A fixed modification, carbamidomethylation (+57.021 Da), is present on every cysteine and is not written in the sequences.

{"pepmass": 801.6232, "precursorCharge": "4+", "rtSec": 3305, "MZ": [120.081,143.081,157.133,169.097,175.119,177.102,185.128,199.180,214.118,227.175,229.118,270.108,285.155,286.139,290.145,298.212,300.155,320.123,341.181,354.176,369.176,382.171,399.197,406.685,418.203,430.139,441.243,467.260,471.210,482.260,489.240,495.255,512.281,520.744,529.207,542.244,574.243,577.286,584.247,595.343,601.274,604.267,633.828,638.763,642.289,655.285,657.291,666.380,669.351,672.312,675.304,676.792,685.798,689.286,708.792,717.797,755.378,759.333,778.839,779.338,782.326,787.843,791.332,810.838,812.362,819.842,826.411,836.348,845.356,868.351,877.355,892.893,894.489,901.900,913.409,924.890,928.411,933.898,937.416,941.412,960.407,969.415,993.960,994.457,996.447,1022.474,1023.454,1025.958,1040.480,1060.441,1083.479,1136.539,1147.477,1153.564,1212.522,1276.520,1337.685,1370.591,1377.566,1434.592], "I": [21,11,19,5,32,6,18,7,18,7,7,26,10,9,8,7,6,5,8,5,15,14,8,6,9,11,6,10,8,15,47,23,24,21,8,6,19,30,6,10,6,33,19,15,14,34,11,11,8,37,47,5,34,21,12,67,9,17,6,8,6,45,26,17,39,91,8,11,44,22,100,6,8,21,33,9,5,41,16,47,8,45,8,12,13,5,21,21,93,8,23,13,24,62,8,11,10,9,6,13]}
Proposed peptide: AAAANLCPGDVILAIDGFGTESM[Oxidation]THADAQDR - very strong
PTMs: oxidation on M23; Elemental formula: C133H211N39O49S2; Theoretical neutral mass: 3202.4659 Da; Mass error: -0.7 ppm; Bonds covered: 27 of 30; Observed mass: 3202.464 Da; Order taken from the database: P8-D10
Explained peaks: 120.081 -> immonium F, 143.081 -> b2, 157.133 -> LA-CO internal, 175.119 -> y1, 185.128 -> LA internal, 199.180 -> IL-CO internal, 214.118 -> b3, 227.175 -> IL internal, 229.118 -> ID internal, 270.108 -> PGD internal, 285.155 -> b4, 286.139 -> IDG internal, 290.145 -> y2, 298.212 -> ILA internal, 300.155 -> AID internal, 320.123 -> DGF internal, 369.176 -> PGDV internal, 382.171 -> b5-NH3, 399.197 -> b5, 406.685 -> y7(2+), 418.203 -> y3, 430.139 -> CPGD internal, 482.260 -> PGDVI internal, 489.240 -> y4, 495.255 -> b6-NH3, 512.281 -> b6, 542.244 -> y10-CH4SO(2+), 574.243 -> y10(2+), 595.343 -> PGDVIL internal, 604.267 -> y5, 638.763 -> y11(2+), 655.285 -> b7-NH3, 657.291 -> y6-H2O, 672.312 -> b7, 675.304 -> y6, 685.798 -> y13-CH4SO(2+), 689.286 -> y12(2+), 708.792 -> y13-H2O(2+), 717.797 -> y13(2+), 759.333 -> y14-CH4SO(2+), 782.326 -> y14-H2O(2+), 787.843 -> y15-CH4SO(2+), 791.332 -> y14(2+), 810.838 -> y15-H2O(2+), 812.362 -> y7, 819.842 -> y15(2+), 845.356 -> y16-CH4SO(2+), 868.351 -> y16-H2O(2+), 877.355 -> y16(2+), 901.900 -> y17-CH4SO(2+), 913.409 -> y8, 924.890 -> y17-H2O(2+), 933.898 -> y17(2+), 937.416 -> y18-CH4SO(2+), 941.412 -> b10, 960.407 -> y18-H2O(2+), 969.415 -> y18(2+), 993.960 -> y19-CH4SO(2+), 994.457 -> y19-CH4SO(2+) isotope, 996.447 -> y9-CH4SO, 1022.474 -> b11-H2O, 1023.454 -> b11-NH3, 1025.958 -> y19(2+), 1040.480 -> b11, 1060.441 -> y9, 1083.479 -> y10-CH4SO, 1136.539 -> b12-NH3, 1147.477 -> y10, 1153.564 -> b12, 1212.522 -> y11-CH4SO, 1276.520 -> y11, 1337.685 -> b14, 1370.591 -> y13-CH4SO, 1377.566 -> y12, 1434.592 -> y13

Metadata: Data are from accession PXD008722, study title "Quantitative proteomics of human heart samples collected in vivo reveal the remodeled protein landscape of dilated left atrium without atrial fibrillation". Sample origin: Homo sapiens. Sample conditions: material: right atrium biopsy; clinical group: mitral valve regurgitation; fraction: 8. Cleavage enzyme: trypsin. The spectra come from Q Exactive, and fragmentation was by HCD.